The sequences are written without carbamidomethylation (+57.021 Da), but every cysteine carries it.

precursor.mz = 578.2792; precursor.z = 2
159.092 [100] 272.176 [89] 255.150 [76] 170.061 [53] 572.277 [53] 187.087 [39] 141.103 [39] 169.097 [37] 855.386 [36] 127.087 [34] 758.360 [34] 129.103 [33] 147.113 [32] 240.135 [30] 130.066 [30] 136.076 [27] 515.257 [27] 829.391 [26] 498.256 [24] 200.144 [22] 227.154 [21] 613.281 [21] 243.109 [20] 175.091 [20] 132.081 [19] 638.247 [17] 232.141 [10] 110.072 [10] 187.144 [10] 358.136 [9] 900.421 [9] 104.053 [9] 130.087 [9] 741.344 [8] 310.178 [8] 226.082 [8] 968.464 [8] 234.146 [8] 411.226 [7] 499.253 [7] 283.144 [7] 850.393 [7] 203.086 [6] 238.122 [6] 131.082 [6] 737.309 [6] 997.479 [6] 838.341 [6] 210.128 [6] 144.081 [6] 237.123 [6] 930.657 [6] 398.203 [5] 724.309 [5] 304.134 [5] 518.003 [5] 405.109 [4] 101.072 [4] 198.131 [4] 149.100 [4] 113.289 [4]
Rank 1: ASPAAWGPGEGR
Match confidence: confident
Other candidates: n/a
Modifications: none | Theoretical neutral mass: 1154.5469 Da | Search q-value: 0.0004 | Protein: Translation initiation factor 4B (NCU00457, Q7RXY7) | Species: Neurospora crassa | Order not fixed by the main ion series: A1-S2, P8-E10, G11-R12
Ions assigned: a2 = 131.08, Imm-W = 159.09, y2 = 232.14, b3-H2O = 238.12, int. PAA = 240.14, b5 = 398.20, y10++ = 499.25, y5 = 515.26, y6 = 572.28, y7-NH3 = 741.34, y7 = 758.36, y8 = 829.39, y9 = 900.42, y10 = 997.48

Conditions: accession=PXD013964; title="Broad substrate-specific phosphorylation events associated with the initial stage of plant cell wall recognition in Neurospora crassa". The sample under study is from Neurospora crassa. The proteins had been digested by trypsin. The mass spectrometer was Q Exactive.